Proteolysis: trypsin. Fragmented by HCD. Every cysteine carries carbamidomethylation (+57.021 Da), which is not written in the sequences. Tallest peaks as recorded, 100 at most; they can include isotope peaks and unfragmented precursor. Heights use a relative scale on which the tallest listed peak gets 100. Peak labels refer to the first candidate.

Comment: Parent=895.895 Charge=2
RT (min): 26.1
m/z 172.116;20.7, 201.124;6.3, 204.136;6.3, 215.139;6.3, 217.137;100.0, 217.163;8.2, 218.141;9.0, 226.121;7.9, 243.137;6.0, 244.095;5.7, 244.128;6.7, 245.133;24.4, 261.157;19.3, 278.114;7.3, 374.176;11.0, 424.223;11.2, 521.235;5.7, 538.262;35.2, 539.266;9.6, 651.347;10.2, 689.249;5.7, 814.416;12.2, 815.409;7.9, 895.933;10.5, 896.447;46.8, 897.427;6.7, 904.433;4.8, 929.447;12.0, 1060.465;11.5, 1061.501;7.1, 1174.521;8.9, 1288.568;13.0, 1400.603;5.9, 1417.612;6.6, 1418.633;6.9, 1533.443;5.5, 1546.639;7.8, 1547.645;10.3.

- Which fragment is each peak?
  261.157	y2 +NK
424.223	y3 +Y
538.262	y4 +N
651.347	y5 +I
814.416	y6 +Y
929.447	y7 +D
1060.465	y8 +M
1174.521	y9 +N
1288.568	y10 +N
1417.612	y11 +E
1546.639	y12 +E
245.133	b2 +MI
374.176	b3 +E
244.128	y2-NH3
521.235	y4-NH3
1400.603	y11-NH3
217.137	a2
215.139	int. IE-CO
243.137	int. IE
244.095	int. EN
278.114	int. NY
218.141	a2 13C
539.266	y4 13C
1547.645	y12 13C

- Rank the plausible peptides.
  MIEENNMDYINYNK
Confidence: 0.99

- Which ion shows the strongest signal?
  The signal at m/z 217.137 corresponds to a2, namely the first 2 residues (MI), charge 1+, minus CO.

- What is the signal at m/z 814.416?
  Ion: y6. m/z: 814.416. Corresponds to the last 6 residues (YINYNK), charge 1+.